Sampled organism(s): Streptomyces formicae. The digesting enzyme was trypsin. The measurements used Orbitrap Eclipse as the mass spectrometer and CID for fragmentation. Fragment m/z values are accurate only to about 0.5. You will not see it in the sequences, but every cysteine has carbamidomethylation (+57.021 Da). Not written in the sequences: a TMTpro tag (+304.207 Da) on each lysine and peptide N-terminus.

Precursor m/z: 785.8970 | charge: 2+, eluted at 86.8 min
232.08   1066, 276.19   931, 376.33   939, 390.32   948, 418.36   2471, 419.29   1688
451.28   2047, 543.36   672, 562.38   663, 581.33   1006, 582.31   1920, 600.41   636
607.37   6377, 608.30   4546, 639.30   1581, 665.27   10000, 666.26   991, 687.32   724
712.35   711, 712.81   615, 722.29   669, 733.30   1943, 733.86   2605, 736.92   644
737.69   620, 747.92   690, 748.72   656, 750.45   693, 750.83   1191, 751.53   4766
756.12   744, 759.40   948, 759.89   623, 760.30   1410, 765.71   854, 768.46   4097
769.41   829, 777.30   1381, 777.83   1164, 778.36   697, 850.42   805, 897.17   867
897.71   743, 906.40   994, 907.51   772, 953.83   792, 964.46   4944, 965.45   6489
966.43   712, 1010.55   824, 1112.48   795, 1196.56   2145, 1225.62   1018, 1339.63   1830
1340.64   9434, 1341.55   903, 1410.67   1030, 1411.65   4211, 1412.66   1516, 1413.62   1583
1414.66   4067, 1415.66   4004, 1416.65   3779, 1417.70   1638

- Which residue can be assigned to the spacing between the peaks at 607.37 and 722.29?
  Observed difference: 114.92. Matching residue: aspartate (D). Residue mass: 115.03.

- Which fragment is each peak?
  232.08: y2
376.33: b1
607.37: y5
665.27: b3
666.26: b3 13C
722.29: y6
750.45: a4
760.30: b4-H2O
906.40: y8
964.46: b6
1339.63: b9

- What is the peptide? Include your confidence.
  1. ACEIADFLDGR, probability 0.95

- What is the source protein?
  Pyruvate kinase (KY5_5549c, A0A291QGB3), residues 361 to 371.

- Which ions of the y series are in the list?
  y2, y5, y6 and y8.

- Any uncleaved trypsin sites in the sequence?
  Missed cleavages: none.